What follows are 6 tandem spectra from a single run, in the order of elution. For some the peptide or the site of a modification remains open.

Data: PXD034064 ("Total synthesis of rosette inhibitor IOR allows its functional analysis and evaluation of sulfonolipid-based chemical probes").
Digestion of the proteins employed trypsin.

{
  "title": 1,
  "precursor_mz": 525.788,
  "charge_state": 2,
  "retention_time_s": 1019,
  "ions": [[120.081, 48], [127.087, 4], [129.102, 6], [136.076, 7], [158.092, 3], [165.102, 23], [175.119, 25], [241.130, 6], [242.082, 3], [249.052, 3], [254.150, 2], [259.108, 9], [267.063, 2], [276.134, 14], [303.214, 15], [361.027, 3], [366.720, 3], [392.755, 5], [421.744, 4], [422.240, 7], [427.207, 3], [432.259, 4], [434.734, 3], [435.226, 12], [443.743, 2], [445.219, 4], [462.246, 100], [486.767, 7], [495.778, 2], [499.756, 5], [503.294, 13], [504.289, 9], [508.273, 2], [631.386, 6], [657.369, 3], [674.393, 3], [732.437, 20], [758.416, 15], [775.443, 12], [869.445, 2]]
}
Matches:
1. FQTK(carb)AEKR: 90%
Elemental formula: C45H75N15O14
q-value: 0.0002
Fragment ions: 120.081 = F immonium, 158.092 = y1-NH3+, 175.119 = y1+, 259.108 = b2-NH3+, 276.134 = b2+, 303.214 = y2+, 432.259 = y3+, 443.743 = y7-NH3++, 503.294 = y4+, 657.369 = y5-NH3+, 674.393 = y5+, 758.416 = y6-NH3+, 775.443 = y6+

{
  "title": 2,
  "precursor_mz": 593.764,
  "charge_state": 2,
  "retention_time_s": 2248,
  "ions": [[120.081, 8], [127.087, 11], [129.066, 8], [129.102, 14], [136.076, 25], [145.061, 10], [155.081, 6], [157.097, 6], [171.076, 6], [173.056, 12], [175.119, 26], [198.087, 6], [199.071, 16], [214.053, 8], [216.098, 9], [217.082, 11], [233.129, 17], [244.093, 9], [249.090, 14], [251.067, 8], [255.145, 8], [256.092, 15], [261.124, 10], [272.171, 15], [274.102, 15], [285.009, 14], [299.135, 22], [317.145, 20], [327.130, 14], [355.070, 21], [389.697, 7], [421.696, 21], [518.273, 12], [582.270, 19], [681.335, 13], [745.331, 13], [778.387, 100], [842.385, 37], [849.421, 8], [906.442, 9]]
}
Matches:
1. TN(deam)GAPYYM(ox)PR: 95%
Elemental formula: C52H75N13O17S
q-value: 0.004
Fragment ions: 136.076 = Y immonium, 175.119 = y1+, 199.071 = b2-H2O+, 217.082 = b2+, 244.093 = internal N(deam)GA, 255.145 = y2-NH3+, 256.092 = b3-H2O+, 272.171 = y2+, 274.102 = b3+, 327.130 = b4-H2O+, 389.697 = y6-CH4SO++, 421.696 = y6++, 518.273 = y4-CH4SO+, 582.270 = y4+, 681.335 = y5-CH4SO+, 745.331 = y5+, 778.387 = y6-CH4SO+, 842.385 = y6+, 849.421 = y7-CH4SO+, 906.442 = y8-CH4SO+

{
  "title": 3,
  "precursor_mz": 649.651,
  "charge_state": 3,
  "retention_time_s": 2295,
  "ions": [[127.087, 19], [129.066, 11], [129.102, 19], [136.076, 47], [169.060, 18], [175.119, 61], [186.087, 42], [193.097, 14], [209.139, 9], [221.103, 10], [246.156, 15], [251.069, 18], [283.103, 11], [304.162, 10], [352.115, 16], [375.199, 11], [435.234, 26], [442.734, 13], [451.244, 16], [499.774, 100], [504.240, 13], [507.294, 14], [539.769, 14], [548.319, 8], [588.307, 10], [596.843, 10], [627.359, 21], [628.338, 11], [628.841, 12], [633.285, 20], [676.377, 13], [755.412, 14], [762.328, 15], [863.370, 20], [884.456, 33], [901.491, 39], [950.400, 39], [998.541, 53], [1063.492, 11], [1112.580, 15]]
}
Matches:
1. RK(carb)LGEQELSTEEEEAR: 80%
2. (carb)-RKLGEQELSTEEEEAR: 10%
The site of the modification is ambiguous.
Fragment ions (best match): 175.119 = y1+, 246.156 = y2+, 375.199 = y3+, 442.734 = b7++, 504.240 = y4+, 627.359 = b5+, 633.285 = y5+, 755.412 = b6+, 762.328 = y6+, 863.370 = y7+, 884.456 = b7+, 950.400 = y8+, 1063.492 = y9+

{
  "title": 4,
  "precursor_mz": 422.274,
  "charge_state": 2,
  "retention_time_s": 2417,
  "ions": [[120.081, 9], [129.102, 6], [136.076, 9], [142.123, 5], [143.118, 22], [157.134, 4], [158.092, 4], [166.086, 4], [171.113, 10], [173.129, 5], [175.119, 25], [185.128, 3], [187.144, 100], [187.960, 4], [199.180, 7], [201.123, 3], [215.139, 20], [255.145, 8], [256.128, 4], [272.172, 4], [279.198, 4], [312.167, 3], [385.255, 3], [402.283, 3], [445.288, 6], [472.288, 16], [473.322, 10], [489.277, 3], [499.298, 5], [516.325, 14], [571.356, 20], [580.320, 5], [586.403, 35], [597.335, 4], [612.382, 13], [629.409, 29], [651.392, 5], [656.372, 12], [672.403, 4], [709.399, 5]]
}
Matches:
1. TILAVK(carb)R: 85%
2. anything else: 15%
Elemental formula: C37H70N12O10
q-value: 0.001
Fragment ions: 143.118 = internal AV-CO, 157.134 = internal LA-CO, 158.092 = y1-NH3+, 171.113 = internal AV, 175.119 = y1+, 185.128 = internal LA, 187.144 = a2+, 215.139 = b2+, 445.288 = y3+, 499.298 = y4-NH3+, 516.325 = y4+, 612.382 = y5-NH3+, 629.409 = y5+

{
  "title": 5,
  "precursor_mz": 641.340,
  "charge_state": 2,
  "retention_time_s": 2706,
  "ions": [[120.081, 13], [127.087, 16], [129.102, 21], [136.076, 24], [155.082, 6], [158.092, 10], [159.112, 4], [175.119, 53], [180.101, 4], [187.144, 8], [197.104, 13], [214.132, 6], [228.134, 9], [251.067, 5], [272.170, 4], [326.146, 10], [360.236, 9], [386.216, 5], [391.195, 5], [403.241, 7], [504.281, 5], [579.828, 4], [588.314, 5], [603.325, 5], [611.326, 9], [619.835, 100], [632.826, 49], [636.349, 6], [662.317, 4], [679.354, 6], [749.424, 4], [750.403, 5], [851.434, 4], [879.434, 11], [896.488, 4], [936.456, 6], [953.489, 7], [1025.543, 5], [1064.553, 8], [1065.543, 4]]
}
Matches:
1. GREFIFEGK(carb)R: 90%
Elemental formula: C57H88N18O16
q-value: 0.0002
Fragment ions: 120.081 = F immonium, 158.092 = y1-NH3+, 175.119 = y1+, 197.104 = b2-NH3+, 214.132 = b2+, 326.146 = b3-NH3+, 386.216 = y3-NH3+, 403.241 = y3+, 603.325 = b5+, 632.826 = precursor-NH3++, 679.354 = y5+, 879.434 = b7+, 936.456 = b8+

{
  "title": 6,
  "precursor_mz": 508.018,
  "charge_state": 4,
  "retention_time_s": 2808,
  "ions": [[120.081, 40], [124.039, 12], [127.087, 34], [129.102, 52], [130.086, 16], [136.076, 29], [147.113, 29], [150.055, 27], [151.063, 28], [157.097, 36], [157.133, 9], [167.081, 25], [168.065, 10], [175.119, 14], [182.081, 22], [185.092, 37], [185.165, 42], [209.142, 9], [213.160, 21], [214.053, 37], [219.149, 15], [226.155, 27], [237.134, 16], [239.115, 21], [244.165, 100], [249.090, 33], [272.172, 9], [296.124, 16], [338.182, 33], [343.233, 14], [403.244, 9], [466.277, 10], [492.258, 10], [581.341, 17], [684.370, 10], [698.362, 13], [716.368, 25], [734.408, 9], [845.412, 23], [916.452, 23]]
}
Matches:
1. TM(ox)FVRPTDEALK(carb)THVPK: 30%
2. anything else: 70%
Fragment ions: 120.081 = F immonium, 129.102 = y1-H2O+, 130.086 = y1-NH3+, 147.113 = y1+, 185.092 = b2-CH4SO+, 226.155 = y2-H2O+, 244.165 = y2+, 249.090 = b2+, 338.182 = internal THV, 343.233 = y3+, 403.244 = internal FVR, 581.341 = y5+